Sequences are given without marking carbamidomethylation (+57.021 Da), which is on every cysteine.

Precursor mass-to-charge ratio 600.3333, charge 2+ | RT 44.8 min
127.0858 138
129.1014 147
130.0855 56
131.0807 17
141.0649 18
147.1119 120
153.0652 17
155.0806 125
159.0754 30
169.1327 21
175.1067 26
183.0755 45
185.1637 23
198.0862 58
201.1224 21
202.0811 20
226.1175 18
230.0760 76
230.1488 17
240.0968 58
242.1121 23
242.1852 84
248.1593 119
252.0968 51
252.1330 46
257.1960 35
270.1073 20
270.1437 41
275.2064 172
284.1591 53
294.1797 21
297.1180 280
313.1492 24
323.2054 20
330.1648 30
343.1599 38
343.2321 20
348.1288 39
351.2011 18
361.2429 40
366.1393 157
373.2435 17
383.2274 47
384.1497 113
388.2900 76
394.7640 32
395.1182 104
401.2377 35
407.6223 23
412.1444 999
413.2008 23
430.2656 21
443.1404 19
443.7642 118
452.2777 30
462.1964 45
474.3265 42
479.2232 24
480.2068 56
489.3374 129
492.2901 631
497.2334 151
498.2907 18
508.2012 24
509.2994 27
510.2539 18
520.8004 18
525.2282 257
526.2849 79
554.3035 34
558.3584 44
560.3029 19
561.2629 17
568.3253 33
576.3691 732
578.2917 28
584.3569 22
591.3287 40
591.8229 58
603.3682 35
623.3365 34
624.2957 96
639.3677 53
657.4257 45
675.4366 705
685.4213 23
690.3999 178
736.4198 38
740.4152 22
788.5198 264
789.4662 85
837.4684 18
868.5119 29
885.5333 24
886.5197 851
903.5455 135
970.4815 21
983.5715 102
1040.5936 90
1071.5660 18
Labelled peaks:
412.1444 → b4
886.5197 → y8-NH3
576.3691 → y5
675.4366 → y6
297.1180 → b3
788.5198 → y7
525.2282 → b5
275.2064 → y2
497.2334 → a5
129.1014 → y1-H2O
903.5455 → y8
489.3374 → y4
155.0806 → a2
147.1119 → y1
443.7642 → y8-NH3++
384.1497 → a4
395.1182 → b4-NH3
624.2957 → b6
242.1852 → int LK
230.0760 → int ND
388.2900 → y3
591.8229 → prec-NH3++
130.0855 → y1-NH3
657.4257 → y6-H2O
183.0755 → b2
558.3584 → y5-H2O
591.3287 → prec-H2O++
343.1599 → int NDL
401.2377 → int LVST
257.1960 → y2-H2O
394.7640 → y7++
452.2777 → y8++
509.2994 → y9++
885.5333 → y8-H2O
508.2012 → b5-NH3
430.2656 → int STLK
202.0811 → int ND-CO
343.2321 → int TLK
Likeliest peptide: [Gln->pyro-Glu]-QANDLVSTLKK (confidence 99%)
Modified residues: cyclisation to pyroglutamate on the N-terminus | Molecular formula: C52H90N14O18 | Theoretical neutral mass: 1198.6558 Da | Mass error: -3.1 ppm | Matched intensity: 67% | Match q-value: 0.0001 | From protein: Unconventional myosin-If (Myo1f, P70248) | Species: Mus musculus | Observed mass: 1198.652 Da | Residues the ladder does not order: Q1-A2

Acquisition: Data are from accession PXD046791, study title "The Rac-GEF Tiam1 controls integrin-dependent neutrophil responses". Organism(s): Mus musculus. Proteolytic enzyme: trypsin. These are HCD spectra acquired on Orbitrap Fusion Lumos.